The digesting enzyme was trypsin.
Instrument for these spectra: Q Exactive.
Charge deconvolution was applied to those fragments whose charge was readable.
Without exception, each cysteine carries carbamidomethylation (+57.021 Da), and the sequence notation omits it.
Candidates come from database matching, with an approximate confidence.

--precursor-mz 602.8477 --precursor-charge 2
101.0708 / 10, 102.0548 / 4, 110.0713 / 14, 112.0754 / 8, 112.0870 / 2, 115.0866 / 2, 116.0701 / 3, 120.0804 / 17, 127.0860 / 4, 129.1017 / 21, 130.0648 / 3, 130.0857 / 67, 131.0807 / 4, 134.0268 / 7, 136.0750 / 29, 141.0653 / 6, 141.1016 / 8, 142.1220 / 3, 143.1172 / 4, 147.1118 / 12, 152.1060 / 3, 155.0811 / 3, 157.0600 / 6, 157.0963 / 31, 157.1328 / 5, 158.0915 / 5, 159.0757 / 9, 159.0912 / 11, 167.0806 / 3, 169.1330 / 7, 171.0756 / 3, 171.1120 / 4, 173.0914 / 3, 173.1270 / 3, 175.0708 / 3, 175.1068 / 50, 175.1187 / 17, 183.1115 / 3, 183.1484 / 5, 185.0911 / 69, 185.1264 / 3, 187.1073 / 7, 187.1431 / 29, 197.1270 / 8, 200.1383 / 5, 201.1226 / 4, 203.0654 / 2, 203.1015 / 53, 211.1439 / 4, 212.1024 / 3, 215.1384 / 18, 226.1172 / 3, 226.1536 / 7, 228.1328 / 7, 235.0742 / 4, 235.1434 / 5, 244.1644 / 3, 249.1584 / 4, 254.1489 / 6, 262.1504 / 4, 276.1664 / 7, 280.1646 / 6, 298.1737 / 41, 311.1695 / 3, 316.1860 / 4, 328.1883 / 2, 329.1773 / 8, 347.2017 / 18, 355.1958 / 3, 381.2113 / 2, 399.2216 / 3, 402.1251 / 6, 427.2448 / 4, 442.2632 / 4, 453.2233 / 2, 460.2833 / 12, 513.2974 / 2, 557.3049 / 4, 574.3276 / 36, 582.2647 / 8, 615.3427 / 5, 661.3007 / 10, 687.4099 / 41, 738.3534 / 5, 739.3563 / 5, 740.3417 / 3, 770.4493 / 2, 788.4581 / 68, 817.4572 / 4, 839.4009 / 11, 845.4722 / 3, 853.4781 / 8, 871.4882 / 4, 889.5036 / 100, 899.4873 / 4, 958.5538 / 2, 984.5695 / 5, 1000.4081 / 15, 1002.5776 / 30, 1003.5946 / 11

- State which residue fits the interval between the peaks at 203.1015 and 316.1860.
  For a gap of 113.0845, the match is leucine or isoleucine (L/I), with residue mass 113.0841.

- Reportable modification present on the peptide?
  None.

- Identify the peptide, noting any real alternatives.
  TTLTTLNIATR
Certainty: 99%

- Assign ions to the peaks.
  112.0870	immonium R-NH3
155.0811	int AT-H2O
157.1328	int IA-CO
158.0915	y_1-NH3
173.0914	int AT
175.1068	a_2
175.1187	y_1
185.0911	b_2-H2O
185.1264	int IA
187.1431	int TL-CO
197.1270	int TL-H2O
200.1383	int LN-CO
203.1015	b_2
215.1384	int TL
228.1328	int LN
276.1664	y_2
298.1737	b_3-H2O
311.1695	int TLN-H2O
316.1860	b_3
329.1773	int TLN
347.2017	y_3
399.2216	b_4-H2O
442.2632	int TLNI
460.2833	y_4
557.3049	y_5-NH3
574.3276	y_5
687.4099	y_6
770.4493	y_7-H2O
788.4581	y_7
871.4882	y_8-H2O
889.5036	y_8
984.5695	y_9-H2O
1002.5776	y_9

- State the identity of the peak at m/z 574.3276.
  That peak, m/z 574.3276, is y_5: the last 5 residues (NIATR), charge 1+.

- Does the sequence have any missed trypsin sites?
  No.

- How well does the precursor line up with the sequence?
  A theoretical m/z of 602.8484 puts the error at -1.2 ppm.